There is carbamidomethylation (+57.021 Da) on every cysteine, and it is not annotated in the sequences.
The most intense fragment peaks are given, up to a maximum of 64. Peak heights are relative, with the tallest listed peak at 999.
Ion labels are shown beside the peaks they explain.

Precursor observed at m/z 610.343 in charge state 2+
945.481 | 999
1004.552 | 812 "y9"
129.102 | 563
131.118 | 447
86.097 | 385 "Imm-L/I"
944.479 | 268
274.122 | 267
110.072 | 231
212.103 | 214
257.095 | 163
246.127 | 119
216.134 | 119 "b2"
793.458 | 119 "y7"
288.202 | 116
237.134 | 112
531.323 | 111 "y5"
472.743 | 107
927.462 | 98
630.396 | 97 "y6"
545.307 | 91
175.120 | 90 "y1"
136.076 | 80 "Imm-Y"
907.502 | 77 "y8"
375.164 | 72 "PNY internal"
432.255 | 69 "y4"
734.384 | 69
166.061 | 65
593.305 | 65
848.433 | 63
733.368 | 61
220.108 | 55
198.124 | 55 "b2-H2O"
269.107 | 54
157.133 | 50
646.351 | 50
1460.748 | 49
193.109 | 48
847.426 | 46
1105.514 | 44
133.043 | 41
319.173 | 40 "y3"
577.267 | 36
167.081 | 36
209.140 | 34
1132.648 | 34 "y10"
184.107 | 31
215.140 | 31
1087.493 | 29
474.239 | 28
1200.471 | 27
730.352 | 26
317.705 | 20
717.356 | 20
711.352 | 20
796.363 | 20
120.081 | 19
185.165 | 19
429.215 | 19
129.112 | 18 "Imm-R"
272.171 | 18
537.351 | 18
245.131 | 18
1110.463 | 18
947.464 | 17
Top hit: SKPNYVVIGSR [99%]
Theoretical neutral mass: 1218.6721 Da | Intensity explained: 30% | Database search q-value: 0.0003 | Protein: UspA domain-containing protein (NEMVEDRAFT_v1g237843, A7RFF6) | Residues: 120-130 | Taxon: Nematostella vectensis

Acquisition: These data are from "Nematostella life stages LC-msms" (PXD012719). The sample analysed here came from Nematostella vectensis. Proteins were proteolysed with trypsin. What were the spectra measured on? Q Exactive. Fragment m/z values are singly charged equivalents where a charge could be assigned, and as recorded otherwise.